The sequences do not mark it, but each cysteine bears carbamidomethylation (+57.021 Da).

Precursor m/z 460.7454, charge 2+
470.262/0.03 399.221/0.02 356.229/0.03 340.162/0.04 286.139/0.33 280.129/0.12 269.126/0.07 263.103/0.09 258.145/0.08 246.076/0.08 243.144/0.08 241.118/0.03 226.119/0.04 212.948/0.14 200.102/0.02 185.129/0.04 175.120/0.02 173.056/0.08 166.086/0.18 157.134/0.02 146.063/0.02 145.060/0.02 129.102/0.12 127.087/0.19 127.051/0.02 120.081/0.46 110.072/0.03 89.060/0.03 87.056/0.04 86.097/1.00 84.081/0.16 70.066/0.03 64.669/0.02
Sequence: (+43.01)-EIIEFAR, fairly confident
PTMs: carbamylation on the N-terminus | Precursor error: -0.1 ppm | Intensity explained: 55% | Cleavages seen: 4 of 6 | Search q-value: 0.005 | Taxon: Dreissena polymorpha
Fragment ions: 175.120 is y_1, 173.056 is b_1, 286.139 is b_2, 399.221 is b_3, 145.060 is a_1, 258.145 is a_2, 86.097 is imm(L/I), 120.081 is imm(F)

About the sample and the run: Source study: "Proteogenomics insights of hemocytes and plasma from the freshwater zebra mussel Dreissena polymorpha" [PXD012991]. The biological material was derived from Dreissena polymorpha. Proteins were digested with trypsin. Data acquired on Q Exactive.